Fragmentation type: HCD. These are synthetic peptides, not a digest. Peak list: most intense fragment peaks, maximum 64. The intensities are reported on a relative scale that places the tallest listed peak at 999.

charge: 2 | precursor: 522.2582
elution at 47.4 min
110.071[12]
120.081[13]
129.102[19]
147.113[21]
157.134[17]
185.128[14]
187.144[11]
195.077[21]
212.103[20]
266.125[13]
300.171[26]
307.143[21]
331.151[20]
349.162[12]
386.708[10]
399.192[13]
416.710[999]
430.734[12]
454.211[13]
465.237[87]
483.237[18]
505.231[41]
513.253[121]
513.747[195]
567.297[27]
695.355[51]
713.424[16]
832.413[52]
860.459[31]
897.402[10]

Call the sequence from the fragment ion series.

The 2+ precursor at m/z 522.2582 corresponds to a neutral mass of 1042.502 Da.

y series from the C-terminal end, starting value H2O + H+ (19.018):
y1 147.113: +128.095 = K
y2 307.143: +160.030 = C(+57.02)
y3 454.211: +147.068 = F
y4 567.297: +113.086 = L/I
y5 695.355: +128.058 = Q
y6 832.413: +137.058 = H
Delta mass, final y ion to intact peptide (MH+): 211.10 = a gap that could be N + P

b series (read from the N-terminus; start 1.007, a proton):
b2 212.103: +211.096 = a gap that could be N + P
b3 349.162: +137.059 = H
b? 897.402: +548.240 = an unresolved gap
Gap from the last b ion to MH+ - H2O: 128.10 = K

So far the sequence reads (211.096 Da)HQLFC(+57.02)K, with masses in place of the unread parts. Mass does not tell L from I, so L stands for either.

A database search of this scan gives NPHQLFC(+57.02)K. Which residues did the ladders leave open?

211.096 Da is NP, whose residues add up to 211.096.
Peptide mass: 1042.502 Da (calculated).

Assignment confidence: high
Peak assignments: {"416.710": "y6(2+)", "513.747": "precursor-NH3(2+)", "513.253": "precursor-H2O(2+)", "465.237": "y7(2+)", "832.413": "y6", "695.355": "y5", "567.297": "y4", "195.077": "b2-NH3", "307.143": "y2", "147.113": "y1", "331.151": "b3-H2O", "212.103": "b2", "129.102": "y1-H2O", "266.125": "int(HQ)", "454.211": "y3", "120.081": "imm. F", "110.071": "imm. H", "349.162": "b3", "897.402": "b7"}